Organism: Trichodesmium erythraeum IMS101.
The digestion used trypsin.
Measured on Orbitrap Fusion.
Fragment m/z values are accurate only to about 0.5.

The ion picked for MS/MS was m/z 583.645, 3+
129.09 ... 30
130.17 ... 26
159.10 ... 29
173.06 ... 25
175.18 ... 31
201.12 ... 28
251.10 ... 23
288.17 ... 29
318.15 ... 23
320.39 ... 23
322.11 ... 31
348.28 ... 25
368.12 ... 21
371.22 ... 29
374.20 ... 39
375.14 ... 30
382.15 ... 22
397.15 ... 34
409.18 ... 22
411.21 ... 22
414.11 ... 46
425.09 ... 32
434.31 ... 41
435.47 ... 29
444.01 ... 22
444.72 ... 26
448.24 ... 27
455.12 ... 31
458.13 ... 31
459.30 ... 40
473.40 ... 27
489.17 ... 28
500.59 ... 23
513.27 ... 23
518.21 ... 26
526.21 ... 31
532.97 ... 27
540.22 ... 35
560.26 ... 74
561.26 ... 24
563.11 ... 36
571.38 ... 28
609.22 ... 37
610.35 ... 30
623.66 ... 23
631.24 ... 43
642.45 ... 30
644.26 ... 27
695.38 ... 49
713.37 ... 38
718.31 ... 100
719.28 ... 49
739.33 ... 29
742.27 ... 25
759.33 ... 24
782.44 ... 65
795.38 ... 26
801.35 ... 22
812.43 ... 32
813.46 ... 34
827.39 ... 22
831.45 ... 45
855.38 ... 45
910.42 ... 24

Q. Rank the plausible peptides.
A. (+42.01)-M(+15.99)KSVITTVISAADAAGR, probability 98%

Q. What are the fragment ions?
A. 175.18 is y_1, 318.15 is b_2, 374.20 is y_4, 489.17 is y_5, 560.26 is y_6, 561.26 is y_6 isotope, 623.66 is y_13^2+, 631.24 is y_7, 718.31 is y_8, 719.28 is y_8 isotope, 759.33 is b_15^2+, 801.35 is b_7-H2O, 831.45 is y_9

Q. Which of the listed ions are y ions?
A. y1, y4, y5, y6, y7, y8, y9 and y13.

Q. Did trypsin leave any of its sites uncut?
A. n = 1; after K2.

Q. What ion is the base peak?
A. m/z: 718.31 | Ion: y_8 | Description: the last 8 residues (SAADAAGR), charge 1+

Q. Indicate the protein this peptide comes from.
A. Phycobilisome protein (Tery_0996, Q117F0), residues 1 to 17.